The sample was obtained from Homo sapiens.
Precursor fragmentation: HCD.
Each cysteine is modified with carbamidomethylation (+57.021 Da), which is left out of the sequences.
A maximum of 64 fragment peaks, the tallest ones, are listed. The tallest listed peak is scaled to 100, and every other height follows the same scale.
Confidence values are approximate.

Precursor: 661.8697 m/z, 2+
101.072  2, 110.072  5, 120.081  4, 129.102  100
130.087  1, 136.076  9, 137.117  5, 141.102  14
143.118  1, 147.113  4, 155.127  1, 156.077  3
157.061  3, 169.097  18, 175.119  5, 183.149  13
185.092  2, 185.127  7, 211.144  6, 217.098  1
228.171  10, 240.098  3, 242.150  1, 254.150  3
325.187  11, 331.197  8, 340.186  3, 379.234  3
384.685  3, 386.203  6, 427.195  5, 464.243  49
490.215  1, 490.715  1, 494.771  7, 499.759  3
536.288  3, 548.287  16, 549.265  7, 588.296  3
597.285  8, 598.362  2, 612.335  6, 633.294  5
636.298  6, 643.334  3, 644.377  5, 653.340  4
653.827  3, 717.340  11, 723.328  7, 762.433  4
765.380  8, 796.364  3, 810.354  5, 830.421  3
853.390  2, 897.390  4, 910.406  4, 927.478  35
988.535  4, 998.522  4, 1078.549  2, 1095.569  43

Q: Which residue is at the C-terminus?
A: K, that is, lysine.

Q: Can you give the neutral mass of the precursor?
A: 1321.725 Da = 2 × (m/z − 1.00728).

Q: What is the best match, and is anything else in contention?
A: VKPAPIEQEPSK
P(correct): 0.99

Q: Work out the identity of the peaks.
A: 129.102 is y1-H2O; 464.243 is y8 2+; 1095.569 is y10; 927.478 is y8; 548.287 is y10 2+; 717.340 is y6; 228.171 is b2; 331.197 is y3; 597.285 is internal PIEQE; 211.144 is b2-NH3; 612.335 is y11 2+; 147.113 is y1; 998.522 is y9; 340.186 is internal PIE; 588.296 is y5; 830.421 is y7; 379.234 is b4-NH3; 499.759 is y9 2+; 101.072 is Q immonium; 1078.549 is y10-NH3; 130.087 is y1-NH3

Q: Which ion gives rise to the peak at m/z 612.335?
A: The annotation at m/z 612.335 is y11 2+, which stands for the last 11 residues (KPAPIEQEPSK), charge 2+.

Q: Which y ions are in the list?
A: y1, y3, y5, y6, y7, y8, y9, y10 and y11.

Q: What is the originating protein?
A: Serine--tRNA ligase, cytoplasmic (SARS1, P49591), residues 471 to 482.